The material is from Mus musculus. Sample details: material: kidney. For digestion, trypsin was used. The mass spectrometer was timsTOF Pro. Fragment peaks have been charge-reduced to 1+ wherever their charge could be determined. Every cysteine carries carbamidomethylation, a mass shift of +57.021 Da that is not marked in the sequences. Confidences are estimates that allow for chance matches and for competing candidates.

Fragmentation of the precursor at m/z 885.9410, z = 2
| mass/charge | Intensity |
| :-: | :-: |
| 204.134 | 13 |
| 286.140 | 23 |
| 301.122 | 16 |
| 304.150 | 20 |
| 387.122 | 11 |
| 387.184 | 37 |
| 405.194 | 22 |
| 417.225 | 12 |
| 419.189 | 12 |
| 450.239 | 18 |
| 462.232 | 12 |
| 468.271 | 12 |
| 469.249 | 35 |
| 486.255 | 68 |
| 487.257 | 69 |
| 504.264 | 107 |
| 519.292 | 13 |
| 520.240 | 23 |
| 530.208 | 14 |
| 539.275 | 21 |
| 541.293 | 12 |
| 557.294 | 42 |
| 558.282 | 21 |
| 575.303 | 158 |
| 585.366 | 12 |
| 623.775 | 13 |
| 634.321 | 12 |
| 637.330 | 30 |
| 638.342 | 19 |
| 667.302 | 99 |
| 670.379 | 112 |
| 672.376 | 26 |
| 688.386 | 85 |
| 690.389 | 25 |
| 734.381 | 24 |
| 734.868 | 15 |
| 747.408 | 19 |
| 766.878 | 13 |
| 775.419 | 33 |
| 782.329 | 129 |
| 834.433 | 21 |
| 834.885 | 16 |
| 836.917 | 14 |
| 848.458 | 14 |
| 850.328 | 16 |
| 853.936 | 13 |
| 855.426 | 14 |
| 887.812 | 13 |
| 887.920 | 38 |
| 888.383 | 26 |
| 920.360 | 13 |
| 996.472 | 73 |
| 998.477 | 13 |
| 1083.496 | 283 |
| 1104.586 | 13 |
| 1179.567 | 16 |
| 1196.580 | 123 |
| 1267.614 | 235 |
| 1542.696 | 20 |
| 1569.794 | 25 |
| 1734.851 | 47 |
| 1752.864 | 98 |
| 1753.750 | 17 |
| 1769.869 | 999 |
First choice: TTTTVAISK(hib)DFTEDR
Confidence: good
Formula: C75H123N19O30
Precursor error: -0.5 ppm
Explained intensity: 48%
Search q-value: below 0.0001
Order taken from the database: E13-R15
Assigned peaks: 286.140 -> b3-H2O | 304.150 -> b3 | 387.184 -> b4-H2O | 405.194 -> b4 | 419.189 -> y3 | 486.255 -> b5-H2O | 504.264 -> b5 | 520.240 -> y4 | 557.294 -> b6-H2O | 575.303 -> b6 | 634.321 -> y10^2+ | 667.302 -> y5 | 670.379 -> b7-H2O | 688.386 -> b7 | 734.381 -> y12^2+ | 775.419 -> b8 | 782.329 -> y6 | 996.472 -> y7 | 1083.496 -> y8 | 1104.586 -> b10 | 1179.567 -> y9-NH3 | 1196.580 -> y9 | 1267.614 -> y10